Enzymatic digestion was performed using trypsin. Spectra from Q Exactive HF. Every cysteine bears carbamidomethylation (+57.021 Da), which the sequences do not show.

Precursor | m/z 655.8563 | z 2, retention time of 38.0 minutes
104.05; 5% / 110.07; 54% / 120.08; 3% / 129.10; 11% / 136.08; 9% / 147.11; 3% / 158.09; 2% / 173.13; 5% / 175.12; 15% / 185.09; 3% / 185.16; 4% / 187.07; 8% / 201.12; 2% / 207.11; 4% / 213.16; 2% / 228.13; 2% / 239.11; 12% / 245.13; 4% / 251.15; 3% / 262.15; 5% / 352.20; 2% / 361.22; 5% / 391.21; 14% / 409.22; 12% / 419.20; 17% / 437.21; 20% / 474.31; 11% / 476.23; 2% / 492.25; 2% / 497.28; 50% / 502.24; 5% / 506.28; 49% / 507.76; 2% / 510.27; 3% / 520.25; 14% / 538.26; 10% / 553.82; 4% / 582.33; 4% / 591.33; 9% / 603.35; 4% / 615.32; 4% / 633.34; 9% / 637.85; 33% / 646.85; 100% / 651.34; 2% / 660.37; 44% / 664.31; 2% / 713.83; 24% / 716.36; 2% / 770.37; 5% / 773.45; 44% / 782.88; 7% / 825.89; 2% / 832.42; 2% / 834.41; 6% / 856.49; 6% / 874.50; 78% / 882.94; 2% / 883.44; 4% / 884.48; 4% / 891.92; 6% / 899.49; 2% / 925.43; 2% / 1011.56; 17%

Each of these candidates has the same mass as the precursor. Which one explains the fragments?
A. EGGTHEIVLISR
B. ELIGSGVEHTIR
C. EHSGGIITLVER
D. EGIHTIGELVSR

Answer: D
Matched b and y ions stand at 4 for A, 2 for B, 2 for C and 16 for D.

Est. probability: 0.99
Ions assigned: prec-18^2+ 646.85, y8 874.50, imm(H) 110.07, y9-18^2+ 497.28, y9^2+ 506.28, y7 773.45, y6 660.37, b4 437.21, b8^2+ 419.20, y9 1011.56, y1 175.12, b5-18 520.25, internal-HT 239.11, a4 409.22, y4 474.31, b5 538.26, y11^2+ 591.33, b6-18 633.34, b2 187.07, y8-18 856.49, y3 361.22, y2 262.15, y10-18^2+ 553.82, y11-18^2+ 582.33, y5 603.35, internal-LV-28 185.16, y2-17 245.13, internal-IH 251.15, a5 510.27, y1-17 158.09, b6 651.34, internal-IHT 352.20, internal-LV 213.16